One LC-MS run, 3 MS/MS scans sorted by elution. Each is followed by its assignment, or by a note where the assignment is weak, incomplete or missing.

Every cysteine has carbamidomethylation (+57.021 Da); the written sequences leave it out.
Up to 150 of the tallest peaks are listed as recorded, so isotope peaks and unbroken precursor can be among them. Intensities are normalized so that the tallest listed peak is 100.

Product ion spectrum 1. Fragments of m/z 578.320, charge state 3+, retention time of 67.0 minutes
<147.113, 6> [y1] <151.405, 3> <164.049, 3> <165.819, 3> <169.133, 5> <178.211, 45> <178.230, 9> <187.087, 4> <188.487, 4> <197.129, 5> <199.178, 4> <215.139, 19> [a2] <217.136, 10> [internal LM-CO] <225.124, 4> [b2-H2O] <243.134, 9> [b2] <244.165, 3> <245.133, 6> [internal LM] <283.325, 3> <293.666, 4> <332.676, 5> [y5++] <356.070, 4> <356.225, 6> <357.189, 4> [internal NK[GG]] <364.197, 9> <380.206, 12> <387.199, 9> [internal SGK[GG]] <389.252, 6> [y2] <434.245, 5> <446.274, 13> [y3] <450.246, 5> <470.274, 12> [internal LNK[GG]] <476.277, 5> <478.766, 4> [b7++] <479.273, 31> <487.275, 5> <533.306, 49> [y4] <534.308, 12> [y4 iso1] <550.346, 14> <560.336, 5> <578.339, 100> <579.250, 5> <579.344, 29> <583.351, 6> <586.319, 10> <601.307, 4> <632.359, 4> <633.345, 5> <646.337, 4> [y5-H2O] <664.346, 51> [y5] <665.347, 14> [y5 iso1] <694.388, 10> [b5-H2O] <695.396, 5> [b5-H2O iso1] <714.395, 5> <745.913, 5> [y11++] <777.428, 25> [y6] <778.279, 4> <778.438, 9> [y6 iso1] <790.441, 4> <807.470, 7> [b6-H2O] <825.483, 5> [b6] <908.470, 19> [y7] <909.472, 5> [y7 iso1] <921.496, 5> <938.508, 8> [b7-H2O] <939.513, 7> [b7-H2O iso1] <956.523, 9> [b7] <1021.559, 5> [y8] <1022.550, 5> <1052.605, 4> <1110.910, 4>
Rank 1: ELLNK[GG]LMLMSGK[GG]K (0.75)

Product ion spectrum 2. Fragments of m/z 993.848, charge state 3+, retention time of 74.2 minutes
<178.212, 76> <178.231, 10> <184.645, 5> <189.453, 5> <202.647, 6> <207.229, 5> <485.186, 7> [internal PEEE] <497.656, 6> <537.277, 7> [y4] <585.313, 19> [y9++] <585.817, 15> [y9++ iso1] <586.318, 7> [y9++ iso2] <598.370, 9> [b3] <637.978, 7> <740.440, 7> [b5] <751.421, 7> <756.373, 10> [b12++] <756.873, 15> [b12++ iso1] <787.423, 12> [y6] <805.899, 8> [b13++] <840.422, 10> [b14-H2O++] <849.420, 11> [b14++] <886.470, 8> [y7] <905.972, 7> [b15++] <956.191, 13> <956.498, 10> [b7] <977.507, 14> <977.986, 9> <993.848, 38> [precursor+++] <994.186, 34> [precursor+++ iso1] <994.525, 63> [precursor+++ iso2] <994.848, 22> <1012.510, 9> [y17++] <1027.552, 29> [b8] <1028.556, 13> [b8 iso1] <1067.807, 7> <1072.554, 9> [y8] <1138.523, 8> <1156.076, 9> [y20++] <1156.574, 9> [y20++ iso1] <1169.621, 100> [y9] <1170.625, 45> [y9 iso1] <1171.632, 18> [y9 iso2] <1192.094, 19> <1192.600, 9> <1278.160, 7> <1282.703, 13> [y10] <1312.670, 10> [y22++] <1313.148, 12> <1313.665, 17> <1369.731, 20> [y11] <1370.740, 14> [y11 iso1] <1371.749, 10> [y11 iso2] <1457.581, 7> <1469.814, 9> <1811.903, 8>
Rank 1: K[GG]LK[GG]AASEAPEEEVSLPWVHLAYQR (0.85)

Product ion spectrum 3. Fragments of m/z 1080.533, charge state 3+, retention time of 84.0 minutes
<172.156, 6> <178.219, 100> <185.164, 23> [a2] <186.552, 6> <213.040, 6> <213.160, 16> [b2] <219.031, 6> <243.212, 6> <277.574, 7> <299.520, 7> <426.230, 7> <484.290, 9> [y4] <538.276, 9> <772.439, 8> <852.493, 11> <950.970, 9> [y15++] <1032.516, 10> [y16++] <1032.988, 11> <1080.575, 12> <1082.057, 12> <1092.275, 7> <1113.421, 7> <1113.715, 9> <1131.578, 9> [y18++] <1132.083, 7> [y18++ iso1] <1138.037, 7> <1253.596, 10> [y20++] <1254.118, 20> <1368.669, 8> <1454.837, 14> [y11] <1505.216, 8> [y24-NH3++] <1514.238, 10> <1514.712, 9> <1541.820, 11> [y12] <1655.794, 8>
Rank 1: LVEYDIDEVVYDEDSPYQNIK[GG]ILHSK selected as M+1 (0.85)

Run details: The sample was obtained from Homo sapiens. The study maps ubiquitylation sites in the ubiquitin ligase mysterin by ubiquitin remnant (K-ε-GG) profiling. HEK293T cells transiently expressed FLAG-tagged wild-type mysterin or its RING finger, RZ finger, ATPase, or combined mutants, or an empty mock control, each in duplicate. The sample: strain: HEK293T; material: cells; genotype: mysterin wild type overexpression; extract: K-ε-GG ubiquitin remnant peptide enrichment. Digested with trypsin. Precursors were fragmented using HCD; instrument: Orbitrap Fusion Lumos.